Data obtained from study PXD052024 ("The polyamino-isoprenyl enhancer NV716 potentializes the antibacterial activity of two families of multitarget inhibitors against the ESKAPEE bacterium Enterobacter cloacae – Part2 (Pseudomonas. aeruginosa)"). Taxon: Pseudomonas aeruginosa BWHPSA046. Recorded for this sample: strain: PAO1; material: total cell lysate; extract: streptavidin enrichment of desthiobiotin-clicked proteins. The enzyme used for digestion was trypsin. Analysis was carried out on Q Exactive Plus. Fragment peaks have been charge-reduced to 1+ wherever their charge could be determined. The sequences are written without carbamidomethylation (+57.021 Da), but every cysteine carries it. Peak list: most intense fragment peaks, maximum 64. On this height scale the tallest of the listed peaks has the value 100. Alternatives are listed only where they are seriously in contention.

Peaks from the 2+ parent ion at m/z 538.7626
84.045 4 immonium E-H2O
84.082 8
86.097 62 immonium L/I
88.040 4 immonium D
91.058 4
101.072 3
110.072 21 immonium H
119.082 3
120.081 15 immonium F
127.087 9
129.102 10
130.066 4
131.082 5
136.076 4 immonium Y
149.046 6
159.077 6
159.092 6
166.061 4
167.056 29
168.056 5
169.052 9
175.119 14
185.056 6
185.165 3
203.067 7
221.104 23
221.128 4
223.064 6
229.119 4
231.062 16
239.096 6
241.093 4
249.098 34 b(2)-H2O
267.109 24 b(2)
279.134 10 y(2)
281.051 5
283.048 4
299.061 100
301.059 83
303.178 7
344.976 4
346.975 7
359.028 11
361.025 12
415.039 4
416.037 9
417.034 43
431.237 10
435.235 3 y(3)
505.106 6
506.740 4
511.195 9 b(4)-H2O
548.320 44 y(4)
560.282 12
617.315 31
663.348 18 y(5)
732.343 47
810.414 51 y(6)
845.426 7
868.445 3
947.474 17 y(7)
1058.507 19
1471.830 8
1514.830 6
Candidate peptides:
#1 EHFDLRPY [secure]
Modifications: none | Precursor mass error: +1.8 ppm | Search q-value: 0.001 | Source protein: S-adenosylmethionine synthase (metK, Q9I5Z0) | Taxon: Pseudomonas aeruginosa | Cleavage: one end was not made by the enzyme | Stretches of unproven order: P7-Y8